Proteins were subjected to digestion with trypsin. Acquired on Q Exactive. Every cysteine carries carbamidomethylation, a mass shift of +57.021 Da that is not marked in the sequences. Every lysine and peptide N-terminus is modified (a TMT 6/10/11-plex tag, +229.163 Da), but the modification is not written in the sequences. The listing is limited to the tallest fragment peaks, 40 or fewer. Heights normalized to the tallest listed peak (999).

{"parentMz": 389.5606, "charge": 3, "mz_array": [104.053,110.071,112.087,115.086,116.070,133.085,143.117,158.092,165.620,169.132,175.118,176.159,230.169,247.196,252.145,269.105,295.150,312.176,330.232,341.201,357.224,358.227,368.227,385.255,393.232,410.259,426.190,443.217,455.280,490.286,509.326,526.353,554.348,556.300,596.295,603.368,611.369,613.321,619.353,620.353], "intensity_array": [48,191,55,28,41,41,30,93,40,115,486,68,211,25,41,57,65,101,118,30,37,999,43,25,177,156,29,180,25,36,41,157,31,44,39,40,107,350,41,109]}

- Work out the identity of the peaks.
  175.118 is y1 +R; 312.176 is y2 +H; 443.217 is y3 +M; 556.300 is y4 +L; 613.321 is y5 +G; 358.227 is b1 +Q; 455.280 is b2 +P; 554.348 is b3 +V; 611.369 is b4 +G; 158.092 is y1-NH3; 295.150 is y2-NH3; 426.190 is y3-NH3; 596.295 is y5-NH3; 330.232 is a1; 526.353 is a3; 269.105 is MH internal; 104.053 is immonium M; 110.071 is immonium H; 112.087 is immonium R-NH3; 230.169 is cleaved tag

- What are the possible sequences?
  QPVGLMHR
Posterior probability: 99%
Close rivals: none close

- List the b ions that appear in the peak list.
  b1, b2, b3 and b4.

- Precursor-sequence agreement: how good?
  m/z calculated: 389.5604. Resulting error: +0.6 ppm.